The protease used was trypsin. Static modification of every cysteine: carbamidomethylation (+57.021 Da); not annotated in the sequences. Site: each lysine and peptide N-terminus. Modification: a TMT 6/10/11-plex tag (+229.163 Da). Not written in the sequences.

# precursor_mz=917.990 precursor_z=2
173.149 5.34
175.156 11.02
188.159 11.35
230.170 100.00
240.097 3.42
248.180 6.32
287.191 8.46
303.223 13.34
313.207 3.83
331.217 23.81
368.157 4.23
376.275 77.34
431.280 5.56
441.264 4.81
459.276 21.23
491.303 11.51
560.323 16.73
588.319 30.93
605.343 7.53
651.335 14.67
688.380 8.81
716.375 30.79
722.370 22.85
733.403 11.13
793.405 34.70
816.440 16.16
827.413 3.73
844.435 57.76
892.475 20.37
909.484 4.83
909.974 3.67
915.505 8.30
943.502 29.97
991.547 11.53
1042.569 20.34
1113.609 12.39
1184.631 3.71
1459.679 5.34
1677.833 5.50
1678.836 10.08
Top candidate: TQEQQVVAACDK (confidence 99%)
Mods: only the fixed ones
Formula: C71[13C]8H133N19[15N]2O26S
Calculated monoisotopic mass: 1833.9660 Da
Marked peaks:
173.149 5.34 (n/a)
175.156 11.02 (n/a)
188.159 11.35 (n/a)
230.170 100.00 (intact tag)
240.097 3.42 (n/a)
248.180 6.32 (n/a)
287.191 8.46 (n/a)
303.223 13.34 (a1)
313.207 3.83 (n/a)
331.217 23.81 (b1)
368.157 4.23 (n/a)
376.275 77.34 (y1)
431.280 5.56 (a2)
441.264 4.81 (b2-H2O)
459.276 21.23 (b2)
491.303 11.51 (y2)
560.323 16.73 (a3)
588.319 30.93 (b3)
605.343 7.53 (n/a)
651.335 14.67 (y3)
688.380 8.81 (a4)
716.375 30.79 (b4)
722.370 22.85 (y4)
733.403 11.13 (n/a)
793.405 34.70 (y5)
816.440 16.16 (a5)
827.413 3.73 (b5-NH3)
844.435 57.76 (b5)
892.475 20.37 (y6)
909.484 4.83 (precursor-NH3++)
909.974 3.67 (n/a)
915.505 8.30 (a6)
943.502 29.97 (b6)
991.547 11.53 (y7)
1042.569 20.34 (b7)
1113.609 12.39 (b8)
1184.631 3.71 (n/a)
1459.679 5.34 (n/a)
1677.833 5.50 (n/a)
1678.836 10.08 (n/a)